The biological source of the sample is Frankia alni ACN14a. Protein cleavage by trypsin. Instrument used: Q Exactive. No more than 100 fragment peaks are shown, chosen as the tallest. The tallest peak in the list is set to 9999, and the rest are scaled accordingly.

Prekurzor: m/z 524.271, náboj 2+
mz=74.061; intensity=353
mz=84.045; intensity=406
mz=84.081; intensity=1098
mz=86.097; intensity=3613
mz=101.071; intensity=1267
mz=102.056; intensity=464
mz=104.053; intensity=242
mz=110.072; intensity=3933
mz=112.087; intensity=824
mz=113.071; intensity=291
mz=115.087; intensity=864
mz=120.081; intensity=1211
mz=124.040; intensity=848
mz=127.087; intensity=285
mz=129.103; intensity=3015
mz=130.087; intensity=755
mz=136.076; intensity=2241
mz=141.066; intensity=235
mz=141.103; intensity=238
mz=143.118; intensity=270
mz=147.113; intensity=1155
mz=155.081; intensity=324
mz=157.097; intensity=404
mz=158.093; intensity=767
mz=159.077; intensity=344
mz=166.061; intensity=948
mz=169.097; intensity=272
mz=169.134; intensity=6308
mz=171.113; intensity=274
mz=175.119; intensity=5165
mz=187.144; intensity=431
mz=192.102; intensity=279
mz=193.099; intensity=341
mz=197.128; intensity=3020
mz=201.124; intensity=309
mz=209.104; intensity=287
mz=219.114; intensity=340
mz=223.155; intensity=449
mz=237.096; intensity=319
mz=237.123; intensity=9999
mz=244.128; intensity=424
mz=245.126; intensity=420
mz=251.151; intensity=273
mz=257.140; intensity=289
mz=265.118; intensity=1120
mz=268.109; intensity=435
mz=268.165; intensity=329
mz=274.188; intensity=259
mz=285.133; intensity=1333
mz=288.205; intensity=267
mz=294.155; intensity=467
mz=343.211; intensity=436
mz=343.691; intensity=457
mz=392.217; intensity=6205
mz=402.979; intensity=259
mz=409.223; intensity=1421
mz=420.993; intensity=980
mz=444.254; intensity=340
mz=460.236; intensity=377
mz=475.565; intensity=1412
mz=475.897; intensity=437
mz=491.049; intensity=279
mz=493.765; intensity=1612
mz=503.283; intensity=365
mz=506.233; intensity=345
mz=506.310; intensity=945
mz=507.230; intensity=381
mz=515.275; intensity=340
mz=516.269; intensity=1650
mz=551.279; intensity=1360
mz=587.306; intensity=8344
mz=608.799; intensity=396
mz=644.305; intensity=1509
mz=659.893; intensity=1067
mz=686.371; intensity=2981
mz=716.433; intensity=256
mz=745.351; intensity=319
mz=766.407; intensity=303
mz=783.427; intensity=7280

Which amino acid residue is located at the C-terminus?
R, that is, arginine.

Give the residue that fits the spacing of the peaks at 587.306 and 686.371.
Measured gap 99.065 versus residue mass 99.068: a match to valine (V).

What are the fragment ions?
[(237.123, "a2"), (587.306, "y5"), (783.427, "y7"), (169.134, "int(PV-CO)"), (392.217, "y7(2+)"), (175.119, "y1"), (110.072, "H immonium"), (197.128, "int(PV)"), (686.371, "y6"), (136.076, "Y immonium"), (516.269, "y4"), (285.133, "int(HF)"), (120.081, "F immonium"), (265.118, "b2"), (112.087, "R-NH3 immonium"), (158.093, "y1-NH3"), (294.155, "y5(2+)"), (343.691, "y6(2+)"), (74.061, "a1"), (268.165, "int(PVA)"), (766.407, "y7-NH3"), (257.140, "int(HF-CO)"), (171.113, "int(VA)"), (143.118, "int(VA-CO)")]

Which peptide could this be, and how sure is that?
TYPVAGHFR - 0.99